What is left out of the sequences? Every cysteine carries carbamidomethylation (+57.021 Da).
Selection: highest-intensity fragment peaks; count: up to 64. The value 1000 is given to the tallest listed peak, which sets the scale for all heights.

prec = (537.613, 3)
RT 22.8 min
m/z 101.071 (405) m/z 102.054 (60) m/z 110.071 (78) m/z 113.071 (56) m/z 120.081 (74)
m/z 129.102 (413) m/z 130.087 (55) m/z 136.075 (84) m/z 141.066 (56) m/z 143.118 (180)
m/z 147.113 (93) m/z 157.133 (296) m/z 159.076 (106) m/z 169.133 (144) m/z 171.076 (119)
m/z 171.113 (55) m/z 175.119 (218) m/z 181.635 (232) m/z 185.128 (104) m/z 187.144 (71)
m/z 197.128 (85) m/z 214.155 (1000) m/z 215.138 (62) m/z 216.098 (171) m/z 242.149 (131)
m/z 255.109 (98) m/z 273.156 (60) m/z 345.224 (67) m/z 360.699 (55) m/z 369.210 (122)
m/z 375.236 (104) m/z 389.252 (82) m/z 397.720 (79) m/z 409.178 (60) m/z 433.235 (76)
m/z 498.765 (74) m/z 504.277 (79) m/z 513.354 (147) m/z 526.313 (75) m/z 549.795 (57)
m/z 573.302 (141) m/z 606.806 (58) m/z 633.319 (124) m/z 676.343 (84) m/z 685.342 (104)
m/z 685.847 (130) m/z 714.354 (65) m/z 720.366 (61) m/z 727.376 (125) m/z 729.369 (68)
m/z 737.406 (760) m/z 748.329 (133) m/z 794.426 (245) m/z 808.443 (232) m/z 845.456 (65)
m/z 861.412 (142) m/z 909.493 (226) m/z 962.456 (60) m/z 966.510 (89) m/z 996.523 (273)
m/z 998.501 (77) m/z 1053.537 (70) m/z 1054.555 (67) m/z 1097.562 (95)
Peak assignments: -
Top hit: no peptide assigned
Precursor neutral mass: 1609.817 Da

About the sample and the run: The sample analysed here came from Mus musculus. Conditions of this sample: material: keratinocytes; genotype: Cre-inducible TurboID-MAP3K1 transgenic. Enzyme: trypsin. Acquired on Orbitrap Eclipse with HCD.